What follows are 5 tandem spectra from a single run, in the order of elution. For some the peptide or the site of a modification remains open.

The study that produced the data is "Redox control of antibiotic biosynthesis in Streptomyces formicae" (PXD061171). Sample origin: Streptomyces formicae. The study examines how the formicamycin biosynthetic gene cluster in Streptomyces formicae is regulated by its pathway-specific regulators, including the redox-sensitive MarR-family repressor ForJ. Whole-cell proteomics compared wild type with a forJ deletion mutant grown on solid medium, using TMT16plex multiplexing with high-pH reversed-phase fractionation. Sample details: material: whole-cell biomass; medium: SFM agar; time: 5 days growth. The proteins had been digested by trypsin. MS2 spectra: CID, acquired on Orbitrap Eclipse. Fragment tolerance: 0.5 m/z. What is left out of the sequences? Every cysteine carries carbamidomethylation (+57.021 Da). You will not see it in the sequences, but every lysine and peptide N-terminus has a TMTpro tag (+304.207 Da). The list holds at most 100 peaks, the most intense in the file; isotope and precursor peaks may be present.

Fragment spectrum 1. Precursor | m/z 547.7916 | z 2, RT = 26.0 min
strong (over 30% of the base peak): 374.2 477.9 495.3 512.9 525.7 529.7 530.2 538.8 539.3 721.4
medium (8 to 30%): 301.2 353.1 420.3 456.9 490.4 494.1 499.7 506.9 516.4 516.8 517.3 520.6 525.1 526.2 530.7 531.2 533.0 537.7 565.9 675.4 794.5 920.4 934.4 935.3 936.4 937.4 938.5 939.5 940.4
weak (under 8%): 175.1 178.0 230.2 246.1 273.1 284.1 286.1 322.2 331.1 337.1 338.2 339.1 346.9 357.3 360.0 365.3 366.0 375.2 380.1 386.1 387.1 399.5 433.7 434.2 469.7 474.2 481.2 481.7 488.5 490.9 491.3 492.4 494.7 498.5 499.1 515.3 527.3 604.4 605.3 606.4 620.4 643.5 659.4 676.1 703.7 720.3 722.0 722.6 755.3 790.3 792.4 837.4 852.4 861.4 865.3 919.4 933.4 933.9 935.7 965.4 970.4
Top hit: no reliable match

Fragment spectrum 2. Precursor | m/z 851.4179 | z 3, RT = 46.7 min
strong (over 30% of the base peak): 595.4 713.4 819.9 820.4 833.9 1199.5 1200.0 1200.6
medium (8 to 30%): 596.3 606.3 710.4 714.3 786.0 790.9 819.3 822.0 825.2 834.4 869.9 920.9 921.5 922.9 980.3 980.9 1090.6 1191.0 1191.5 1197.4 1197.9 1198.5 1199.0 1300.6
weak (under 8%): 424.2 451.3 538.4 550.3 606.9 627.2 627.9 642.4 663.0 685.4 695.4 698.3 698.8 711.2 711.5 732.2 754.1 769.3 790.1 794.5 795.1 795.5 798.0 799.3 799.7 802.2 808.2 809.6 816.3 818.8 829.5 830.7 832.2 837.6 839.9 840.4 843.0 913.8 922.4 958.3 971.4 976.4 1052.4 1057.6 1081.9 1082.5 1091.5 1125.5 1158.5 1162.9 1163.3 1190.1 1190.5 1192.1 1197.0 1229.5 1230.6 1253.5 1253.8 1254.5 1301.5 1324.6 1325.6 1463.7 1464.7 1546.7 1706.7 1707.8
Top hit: unidentified

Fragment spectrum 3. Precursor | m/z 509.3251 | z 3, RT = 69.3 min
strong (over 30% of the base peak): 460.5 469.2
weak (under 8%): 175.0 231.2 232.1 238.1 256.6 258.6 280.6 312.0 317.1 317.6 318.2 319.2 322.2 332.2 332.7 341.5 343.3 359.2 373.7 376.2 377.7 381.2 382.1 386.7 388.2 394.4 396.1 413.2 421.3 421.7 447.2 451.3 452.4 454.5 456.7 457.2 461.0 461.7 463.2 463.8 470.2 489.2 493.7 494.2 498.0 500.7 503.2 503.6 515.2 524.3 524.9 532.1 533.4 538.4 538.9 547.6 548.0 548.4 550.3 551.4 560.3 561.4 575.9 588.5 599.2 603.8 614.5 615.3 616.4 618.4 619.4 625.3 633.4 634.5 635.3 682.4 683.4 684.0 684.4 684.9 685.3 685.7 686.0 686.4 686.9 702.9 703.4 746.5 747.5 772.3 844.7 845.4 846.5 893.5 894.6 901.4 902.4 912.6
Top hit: none found

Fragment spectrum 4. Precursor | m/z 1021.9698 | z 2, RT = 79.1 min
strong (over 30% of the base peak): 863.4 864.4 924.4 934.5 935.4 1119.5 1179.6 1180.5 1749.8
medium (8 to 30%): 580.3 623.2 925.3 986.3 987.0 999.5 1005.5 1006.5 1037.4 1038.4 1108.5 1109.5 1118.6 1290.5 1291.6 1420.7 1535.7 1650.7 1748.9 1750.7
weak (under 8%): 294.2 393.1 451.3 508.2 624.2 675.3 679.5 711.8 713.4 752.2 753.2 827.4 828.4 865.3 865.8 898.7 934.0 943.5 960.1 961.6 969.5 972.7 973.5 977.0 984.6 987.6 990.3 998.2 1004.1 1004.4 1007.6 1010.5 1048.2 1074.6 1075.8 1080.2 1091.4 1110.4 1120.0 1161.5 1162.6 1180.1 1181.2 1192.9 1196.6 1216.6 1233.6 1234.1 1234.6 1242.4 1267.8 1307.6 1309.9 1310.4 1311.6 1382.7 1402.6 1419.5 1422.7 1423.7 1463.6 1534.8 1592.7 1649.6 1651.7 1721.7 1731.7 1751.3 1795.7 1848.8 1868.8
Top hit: no confident match

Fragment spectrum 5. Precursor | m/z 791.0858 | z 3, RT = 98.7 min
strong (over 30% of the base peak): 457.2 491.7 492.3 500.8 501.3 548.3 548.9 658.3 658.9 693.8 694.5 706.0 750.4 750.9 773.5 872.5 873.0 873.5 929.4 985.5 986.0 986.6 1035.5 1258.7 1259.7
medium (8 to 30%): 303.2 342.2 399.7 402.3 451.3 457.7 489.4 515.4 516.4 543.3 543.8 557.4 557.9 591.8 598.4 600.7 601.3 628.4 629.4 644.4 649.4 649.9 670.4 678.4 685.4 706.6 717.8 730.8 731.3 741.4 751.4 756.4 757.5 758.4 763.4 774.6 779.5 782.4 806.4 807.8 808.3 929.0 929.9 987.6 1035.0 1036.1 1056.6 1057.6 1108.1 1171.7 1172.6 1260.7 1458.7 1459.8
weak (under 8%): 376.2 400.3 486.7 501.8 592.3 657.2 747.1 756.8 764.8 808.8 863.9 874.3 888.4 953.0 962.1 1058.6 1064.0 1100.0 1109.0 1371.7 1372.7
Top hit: unassigned